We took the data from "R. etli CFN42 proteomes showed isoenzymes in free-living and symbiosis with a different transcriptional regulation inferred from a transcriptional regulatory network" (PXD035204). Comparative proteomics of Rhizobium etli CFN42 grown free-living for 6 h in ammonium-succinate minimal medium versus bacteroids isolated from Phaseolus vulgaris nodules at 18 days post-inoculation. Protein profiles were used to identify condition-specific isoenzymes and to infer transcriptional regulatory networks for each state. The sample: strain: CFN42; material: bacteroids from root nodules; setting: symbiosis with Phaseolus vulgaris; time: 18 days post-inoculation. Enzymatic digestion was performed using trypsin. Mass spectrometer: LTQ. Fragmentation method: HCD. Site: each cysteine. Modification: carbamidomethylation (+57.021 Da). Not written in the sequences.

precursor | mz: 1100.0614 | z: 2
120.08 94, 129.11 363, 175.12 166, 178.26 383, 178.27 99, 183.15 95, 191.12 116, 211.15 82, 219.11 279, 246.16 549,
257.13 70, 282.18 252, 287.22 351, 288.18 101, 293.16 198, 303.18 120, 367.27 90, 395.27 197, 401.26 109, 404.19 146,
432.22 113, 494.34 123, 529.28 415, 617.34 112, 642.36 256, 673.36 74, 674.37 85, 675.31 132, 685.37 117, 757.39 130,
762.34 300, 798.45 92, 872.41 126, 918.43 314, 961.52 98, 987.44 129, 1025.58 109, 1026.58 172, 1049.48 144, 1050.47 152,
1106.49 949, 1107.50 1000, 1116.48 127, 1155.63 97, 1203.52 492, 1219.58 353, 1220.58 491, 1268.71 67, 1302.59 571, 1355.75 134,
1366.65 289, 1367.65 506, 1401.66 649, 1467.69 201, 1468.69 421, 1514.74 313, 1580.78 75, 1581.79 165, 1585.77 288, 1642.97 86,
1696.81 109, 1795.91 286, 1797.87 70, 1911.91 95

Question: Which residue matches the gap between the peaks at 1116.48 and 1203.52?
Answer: Between the peaks lies a gap of 87.04, matching serine (S), for which the residue mass is 87.03.

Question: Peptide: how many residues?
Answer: 21 residues long.

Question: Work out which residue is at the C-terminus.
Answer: The residue is arginine (R).

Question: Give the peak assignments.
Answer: 175.12: y1 +R, 246.16: y2 +A, 432.22: y4 +AD, 529.28: y5 +P, 642.36: y6 +I, 757.39: y7 +D, 872.41: y8 +D, 987.44: y9 +D, 1116.48: y10 +E, 1203.52: y11 +S, 1302.59: y12 +V, 1401.66: y13 +V, 1514.74: y14 +I, 1585.77: y15 +A, 1795.91: y17 +PI, 219.11: b2 +FA, 404.19: b4 +GQ, 685.37: b7 +PIA, 798.45: b8 +I, 191.12: a2, 257.13: int AGQ, 282.18: int PIA, 395.27: int PIAI, 494.34: int PIAIV, 120.08: imm. F

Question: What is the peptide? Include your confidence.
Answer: FAGQPIAIVVSEDDDIPADAR (confidence 90%)

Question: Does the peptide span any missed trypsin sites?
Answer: No missed cleavages.

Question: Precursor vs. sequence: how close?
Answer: Calc. m/z 1100.0500, error +10.3 ppm.

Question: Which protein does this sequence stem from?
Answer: Probable sugar ABC transporter, ATP-binding protein (RHE_PB00021, Q2K1U9), residues 315 to 335.

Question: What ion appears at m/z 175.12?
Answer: The ion y1 accounts for m/z 175.12: the last residue (R), charge 1+.